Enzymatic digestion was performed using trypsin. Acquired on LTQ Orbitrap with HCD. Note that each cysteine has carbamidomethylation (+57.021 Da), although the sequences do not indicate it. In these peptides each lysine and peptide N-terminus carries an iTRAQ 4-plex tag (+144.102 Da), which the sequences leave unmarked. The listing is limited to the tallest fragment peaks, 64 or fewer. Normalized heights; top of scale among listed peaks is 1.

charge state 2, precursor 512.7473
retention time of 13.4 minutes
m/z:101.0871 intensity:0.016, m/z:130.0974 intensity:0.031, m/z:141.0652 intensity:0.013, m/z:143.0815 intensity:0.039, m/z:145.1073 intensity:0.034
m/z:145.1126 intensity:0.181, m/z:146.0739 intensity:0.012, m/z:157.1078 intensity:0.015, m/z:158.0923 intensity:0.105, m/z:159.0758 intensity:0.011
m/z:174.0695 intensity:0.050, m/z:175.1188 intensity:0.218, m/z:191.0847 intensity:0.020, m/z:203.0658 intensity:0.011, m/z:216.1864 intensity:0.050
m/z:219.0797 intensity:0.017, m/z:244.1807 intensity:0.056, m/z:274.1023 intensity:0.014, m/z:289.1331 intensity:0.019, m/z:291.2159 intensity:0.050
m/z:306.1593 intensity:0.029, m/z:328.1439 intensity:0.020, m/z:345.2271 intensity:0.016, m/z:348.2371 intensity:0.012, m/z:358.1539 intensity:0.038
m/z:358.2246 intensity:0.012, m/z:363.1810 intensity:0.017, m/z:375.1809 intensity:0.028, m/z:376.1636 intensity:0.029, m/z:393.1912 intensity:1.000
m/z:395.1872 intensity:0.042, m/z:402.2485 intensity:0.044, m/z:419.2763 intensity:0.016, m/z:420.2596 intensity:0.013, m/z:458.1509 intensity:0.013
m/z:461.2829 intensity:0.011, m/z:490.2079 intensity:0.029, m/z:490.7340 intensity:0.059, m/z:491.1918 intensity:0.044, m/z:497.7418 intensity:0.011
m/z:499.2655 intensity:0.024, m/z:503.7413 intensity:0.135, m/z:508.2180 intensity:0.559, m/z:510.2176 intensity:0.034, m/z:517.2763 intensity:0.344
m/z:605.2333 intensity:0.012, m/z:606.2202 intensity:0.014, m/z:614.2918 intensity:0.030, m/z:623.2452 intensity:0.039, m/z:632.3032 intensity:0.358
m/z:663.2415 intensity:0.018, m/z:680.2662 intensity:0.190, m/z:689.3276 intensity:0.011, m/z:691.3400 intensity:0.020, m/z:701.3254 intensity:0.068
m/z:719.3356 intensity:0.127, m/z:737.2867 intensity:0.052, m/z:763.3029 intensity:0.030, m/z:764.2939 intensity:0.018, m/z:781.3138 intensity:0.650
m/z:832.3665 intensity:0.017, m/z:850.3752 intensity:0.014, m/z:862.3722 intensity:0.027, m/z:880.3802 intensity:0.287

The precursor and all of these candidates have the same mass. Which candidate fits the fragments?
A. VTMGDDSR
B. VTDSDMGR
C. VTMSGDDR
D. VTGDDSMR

D, sequence VTGDDSMR.

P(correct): 0.99
Assignments: 393.1912 y3; 781.3138 y7; 508.2180 y4; 632.3032 b5; 517.2763 b4; 175.1188 y1; 680.2662 y6; 503.7413 prec-H2O(2+); 719.3356 b6; 158.0923 y1-NH3; 701.3254 b6-H2O; 244.1807 b1; 216.1864 a1; 402.2485 b3; 491.1918 y4-NH3; 623.2452 y5; 614.2918 b5-H2O; 763.3029 y7-H2O; 376.1636 y3-NH3; 306.1593 y2; 490.2079 y4-H2O; 375.1809 y3-H2O; 499.2655 b4-H2O; 191.0847 SM-CO internal; 691.3400 a6; 289.1331 y2-NH3; 764.2939 y7-NH3; 663.2415 y6-NH3; 832.3665 b7-H2O; 219.0797 SM internal; 345.2271 b2; 157.1078 y1-H2O; 850.3752 b7; 274.1023 TGD internal; 606.2202 y5-NH3; 141.0652 TG-H2O internal; 605.2333 y5-H2O; 159.0758 TG internal; 203.0658 DS internal